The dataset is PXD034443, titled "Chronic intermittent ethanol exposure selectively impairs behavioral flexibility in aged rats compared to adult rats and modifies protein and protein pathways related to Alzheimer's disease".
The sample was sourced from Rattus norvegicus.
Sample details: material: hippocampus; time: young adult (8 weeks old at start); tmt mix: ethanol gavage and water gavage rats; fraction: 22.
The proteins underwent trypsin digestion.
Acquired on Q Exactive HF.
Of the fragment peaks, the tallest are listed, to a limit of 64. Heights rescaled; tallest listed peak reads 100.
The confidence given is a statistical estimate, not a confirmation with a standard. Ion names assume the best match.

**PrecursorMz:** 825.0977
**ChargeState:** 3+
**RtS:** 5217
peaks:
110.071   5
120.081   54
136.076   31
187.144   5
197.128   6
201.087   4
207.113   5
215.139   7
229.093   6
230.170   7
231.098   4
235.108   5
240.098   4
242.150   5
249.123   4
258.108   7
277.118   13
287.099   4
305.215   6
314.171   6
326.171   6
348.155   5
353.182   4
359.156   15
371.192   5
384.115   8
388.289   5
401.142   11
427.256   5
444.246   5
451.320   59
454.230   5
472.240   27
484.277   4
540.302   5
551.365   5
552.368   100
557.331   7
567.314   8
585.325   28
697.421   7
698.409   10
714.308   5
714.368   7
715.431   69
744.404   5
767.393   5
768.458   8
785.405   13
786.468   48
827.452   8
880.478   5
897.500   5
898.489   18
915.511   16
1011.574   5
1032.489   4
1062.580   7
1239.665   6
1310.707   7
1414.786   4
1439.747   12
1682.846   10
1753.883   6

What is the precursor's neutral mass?
2472.271 Da, where the mass equals 3 times (m/z − 1.00728).

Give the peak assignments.
y1 +K[TMTpro] = 451.320, y2 +T = 552.368, y3 +Y = 715.431, y4 +A = 786.468, y5 +E = 915.511, y6 +F = 1062.580, b2 +IT = 215.139, b4 +EQ = 472.240, b5 +L = 585.325, b6 +I = 698.409, b7 +E = 827.452, b8 +A = 898.489, b9 +I = 1011.574, b11 +NN = 1239.665, y3-H2O = 697.421, y4-H2O = 768.458, y5-H2O = 897.500, b2-H2O = 197.128, b3-H2O = 326.171, b4-H2O = 454.230, b5-H2O = 567.314, b8-H2O = 880.478, a2 = 187.144, a4 = 444.246, a5 = 557.331, int EA = 201.087, int AY-CO = 207.113, int NN = 229.093, int TE = 231.098, int AY = 235.108, int EQ-H2O = 240.098, int QL = 242.150, int FE-CO = 249.123, int EQ = 258.108, int FE = 277.118, int NGD = 287.099, int IEA = 314.171, int FEA = 348.155, int EQL-H2O = 353.182, int TEQ = 359.156, int EQL = 371.192, int NNGD = 401.142, int LIEA = 427.256, int EQLI = 484.277, imm(F) = 120.081, imm(Y) = 136.076, intact tag = 305.215

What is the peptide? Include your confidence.
ITEQLIEAINNGDFEAYTK[TMTpro]
How sure: 0.99
Lower-ranked matches: n/a

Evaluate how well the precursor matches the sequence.
The computed m/z is 825.0976; the error is therefore +0.2 ppm.

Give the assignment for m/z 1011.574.
The m/z 1011.574 peak is b9, meaning the first 9 residues (ITEQLIEAI), charge 1+.

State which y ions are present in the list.
y1, y2, y3, y4, y5 and y6.

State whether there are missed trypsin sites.
Zero.